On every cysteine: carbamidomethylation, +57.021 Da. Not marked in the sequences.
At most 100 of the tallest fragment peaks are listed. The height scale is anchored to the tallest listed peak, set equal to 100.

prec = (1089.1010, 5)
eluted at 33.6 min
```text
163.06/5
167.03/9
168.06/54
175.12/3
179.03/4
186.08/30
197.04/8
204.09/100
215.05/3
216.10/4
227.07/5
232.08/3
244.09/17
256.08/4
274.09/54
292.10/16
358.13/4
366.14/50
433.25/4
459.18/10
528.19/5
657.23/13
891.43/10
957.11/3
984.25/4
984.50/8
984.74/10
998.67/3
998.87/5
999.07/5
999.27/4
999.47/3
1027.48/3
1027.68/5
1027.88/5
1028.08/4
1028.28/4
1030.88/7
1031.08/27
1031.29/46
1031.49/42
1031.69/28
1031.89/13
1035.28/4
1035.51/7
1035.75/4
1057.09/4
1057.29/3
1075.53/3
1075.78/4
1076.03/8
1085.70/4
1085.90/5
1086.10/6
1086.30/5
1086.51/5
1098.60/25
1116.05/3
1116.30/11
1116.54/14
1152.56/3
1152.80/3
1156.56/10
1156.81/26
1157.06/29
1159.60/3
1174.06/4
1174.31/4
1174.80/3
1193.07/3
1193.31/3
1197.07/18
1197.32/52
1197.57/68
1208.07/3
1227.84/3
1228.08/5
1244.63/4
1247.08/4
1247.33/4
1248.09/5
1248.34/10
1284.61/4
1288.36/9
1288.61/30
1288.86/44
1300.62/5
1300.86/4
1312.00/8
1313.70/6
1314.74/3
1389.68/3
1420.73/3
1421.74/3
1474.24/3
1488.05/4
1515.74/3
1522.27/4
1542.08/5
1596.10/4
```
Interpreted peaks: none
Possible peptides: no confident match
Observed mass: 5440.469 Da

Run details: Proteins were proteolysed with trypsin. The technique used to fragment the peptides was HCD.